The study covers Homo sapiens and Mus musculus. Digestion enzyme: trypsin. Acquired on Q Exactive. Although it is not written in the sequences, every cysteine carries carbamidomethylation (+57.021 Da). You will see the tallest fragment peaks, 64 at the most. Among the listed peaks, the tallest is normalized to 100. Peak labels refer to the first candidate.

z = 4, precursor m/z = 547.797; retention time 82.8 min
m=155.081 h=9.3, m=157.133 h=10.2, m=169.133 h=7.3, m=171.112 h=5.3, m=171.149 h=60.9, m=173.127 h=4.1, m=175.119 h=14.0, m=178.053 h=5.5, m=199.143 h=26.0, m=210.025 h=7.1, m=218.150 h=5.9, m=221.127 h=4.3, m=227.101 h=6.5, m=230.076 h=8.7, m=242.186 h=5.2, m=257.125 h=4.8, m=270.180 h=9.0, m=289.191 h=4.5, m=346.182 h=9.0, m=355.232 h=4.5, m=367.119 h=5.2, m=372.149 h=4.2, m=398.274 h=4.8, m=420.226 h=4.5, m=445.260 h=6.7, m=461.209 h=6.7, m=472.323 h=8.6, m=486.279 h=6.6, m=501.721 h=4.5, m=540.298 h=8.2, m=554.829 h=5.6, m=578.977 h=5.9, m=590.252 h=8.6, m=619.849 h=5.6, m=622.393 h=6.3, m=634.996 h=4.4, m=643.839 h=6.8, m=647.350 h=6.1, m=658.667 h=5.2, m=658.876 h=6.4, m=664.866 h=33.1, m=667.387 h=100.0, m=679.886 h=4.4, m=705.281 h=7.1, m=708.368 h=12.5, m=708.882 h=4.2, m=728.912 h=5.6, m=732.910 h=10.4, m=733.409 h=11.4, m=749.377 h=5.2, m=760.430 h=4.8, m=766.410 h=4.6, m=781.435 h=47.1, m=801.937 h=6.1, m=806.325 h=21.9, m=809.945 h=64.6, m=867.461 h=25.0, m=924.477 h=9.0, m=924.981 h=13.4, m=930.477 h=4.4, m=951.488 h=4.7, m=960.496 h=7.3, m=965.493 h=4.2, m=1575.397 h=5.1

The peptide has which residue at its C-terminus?
R, that is, arginine.

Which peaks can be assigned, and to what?
155.081 GP internal
171.112 VA internal
171.149 a2
175.119 y1
199.143 b2
230.076 ND internal
242.186 a3
257.125 AAN internal
270.180 b3
372.149 AAND internal
445.260 y11+++
472.323 y4
540.298 y14+++
554.829 y9++
658.876 y11-NH3++
667.387 y11++
732.910 y12++
733.409 y12++ iso1
781.435 y13++
809.945 y14++
867.461 y15++
924.477 y16++
924.981 y16++ iso1
951.488 y17-NH3++

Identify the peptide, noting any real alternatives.
VVAANDGPMPQTREHLLLAR
P(correct): 0.99

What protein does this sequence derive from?
Elongation factor Tu, mitochondrial (TUFM, P49411, Homo sapiens), residues 153 to 172.

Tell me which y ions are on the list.
y1, y4, y9, y11, y12, y13, y14, y15 and y16.